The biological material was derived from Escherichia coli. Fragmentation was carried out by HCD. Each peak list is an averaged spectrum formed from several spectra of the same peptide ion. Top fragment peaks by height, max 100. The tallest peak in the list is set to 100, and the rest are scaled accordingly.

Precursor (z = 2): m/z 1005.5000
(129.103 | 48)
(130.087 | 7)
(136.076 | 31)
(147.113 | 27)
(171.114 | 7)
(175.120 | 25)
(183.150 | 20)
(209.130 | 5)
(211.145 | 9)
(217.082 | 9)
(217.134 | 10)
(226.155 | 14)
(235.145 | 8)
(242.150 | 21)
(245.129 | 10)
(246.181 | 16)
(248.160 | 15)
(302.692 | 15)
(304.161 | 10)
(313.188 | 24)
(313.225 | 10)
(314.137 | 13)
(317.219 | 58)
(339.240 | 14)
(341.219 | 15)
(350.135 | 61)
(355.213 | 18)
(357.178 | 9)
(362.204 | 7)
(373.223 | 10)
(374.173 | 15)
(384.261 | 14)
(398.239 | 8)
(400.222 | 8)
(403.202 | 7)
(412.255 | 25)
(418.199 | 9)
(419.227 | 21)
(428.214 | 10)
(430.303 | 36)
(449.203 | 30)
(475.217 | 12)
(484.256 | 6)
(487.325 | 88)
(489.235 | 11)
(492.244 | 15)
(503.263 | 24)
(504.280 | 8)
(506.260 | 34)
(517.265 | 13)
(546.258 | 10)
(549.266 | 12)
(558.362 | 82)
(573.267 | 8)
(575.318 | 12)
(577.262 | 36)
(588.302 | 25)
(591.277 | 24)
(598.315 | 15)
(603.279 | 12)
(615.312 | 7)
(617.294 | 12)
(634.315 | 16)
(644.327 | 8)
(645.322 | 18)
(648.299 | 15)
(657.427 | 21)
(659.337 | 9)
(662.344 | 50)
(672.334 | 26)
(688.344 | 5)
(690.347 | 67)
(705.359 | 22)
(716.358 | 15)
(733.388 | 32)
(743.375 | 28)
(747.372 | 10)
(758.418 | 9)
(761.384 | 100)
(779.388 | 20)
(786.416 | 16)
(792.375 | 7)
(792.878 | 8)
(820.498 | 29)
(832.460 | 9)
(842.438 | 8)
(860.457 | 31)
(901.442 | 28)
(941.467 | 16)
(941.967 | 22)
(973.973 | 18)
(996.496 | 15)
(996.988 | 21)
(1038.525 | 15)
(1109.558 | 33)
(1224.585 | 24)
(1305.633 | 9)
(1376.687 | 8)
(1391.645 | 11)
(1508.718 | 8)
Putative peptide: KPFEGNLN[Deamidated]AGYLAQSGNTK, probability 99%
Formula: C88H136N24O30
Calculated monoisotopic mass: 2008.9854 Da
Backbone bonds with an ion: 14 of 18
Order taken from the database: G5-L7, G10-L12
Peak assignments:
- y1-H2O, 129.103
- y1-NH3, 130.087
- Y immonium, 136.076
- y1, 147.113
- b2-NH3, 209.130
- b2, 226.155
- y2, 248.160
- LAQ internal, 313.188
- b3-H2O, 355.213
- LN[Deamidated]AG internal, 357.178
- y3, 362.204
- b3, 373.223
- PFE internal, 374.173
- LAQS internal, 400.222
- y4, 419.227
- b4-H2O, 484.256
- y5-NH3, 489.235
- y5, 506.260
- y6-NH3, 617.294
- y6, 634.315
- b12-H2O++, 644.327
- y7, 705.359
- a7, 758.418
- b7, 786.416
- b8, 901.442
- y18++, 941.467
- y18++ iso1, 941.967
- parent-H2O++, 996.496
- parent-NH3++, 996.988
- y10, 1038.525
- y11, 1109.558
- y12, 1224.585
- b12, 1305.633
- b13, 1376.687
- y15, 1508.718